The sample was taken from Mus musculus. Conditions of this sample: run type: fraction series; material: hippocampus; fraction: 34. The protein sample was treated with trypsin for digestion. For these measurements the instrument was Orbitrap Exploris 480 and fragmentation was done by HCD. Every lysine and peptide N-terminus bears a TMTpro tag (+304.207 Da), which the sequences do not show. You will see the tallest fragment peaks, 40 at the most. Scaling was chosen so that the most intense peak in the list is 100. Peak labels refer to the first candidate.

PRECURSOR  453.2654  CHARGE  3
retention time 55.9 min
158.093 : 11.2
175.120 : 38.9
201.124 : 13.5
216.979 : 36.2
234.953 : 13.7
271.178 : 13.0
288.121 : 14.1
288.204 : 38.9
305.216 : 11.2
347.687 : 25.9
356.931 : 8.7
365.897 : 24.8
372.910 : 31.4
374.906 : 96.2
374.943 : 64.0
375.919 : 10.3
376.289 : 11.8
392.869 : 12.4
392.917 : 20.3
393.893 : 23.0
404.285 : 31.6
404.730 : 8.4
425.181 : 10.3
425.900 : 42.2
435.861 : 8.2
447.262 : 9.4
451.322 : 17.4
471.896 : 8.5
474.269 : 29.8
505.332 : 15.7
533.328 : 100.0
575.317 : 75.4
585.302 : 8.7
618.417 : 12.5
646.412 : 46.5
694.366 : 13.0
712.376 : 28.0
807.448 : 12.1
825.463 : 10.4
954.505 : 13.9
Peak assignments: 175.120 y1 +R | 288.204 y2 +I | 474.269 y4 +GE | 575.317 y5 +T | 712.376 y6 +H | 825.463 y7 +L | 954.505 y8 +E | 404.285 b1 +V | 533.328 b2 +E | 646.412 b3 +L | 158.093 y1-NH3 | 271.178 y2-NH3 | 694.366 y6-H2O | 347.687 y6-H2O(2+) | 807.448 y7-H2O | 376.289 a1 | 505.332 a2 | 618.417 a3 | 447.262 precursor-H2O(3+) | 288.121 internal-TGE | 425.181 internal-HTGE | 305.216 intact tag
Possible peptides:
1. VELHTGEIR [very high]
Mods: only the fixed ones
Explained intensity: 56%
Bonds covered: 7 of 8
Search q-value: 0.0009
Taxon: Mus musculus
Measured neutral mass: 1356.774 Da
Stretches of unproven order: G6-E7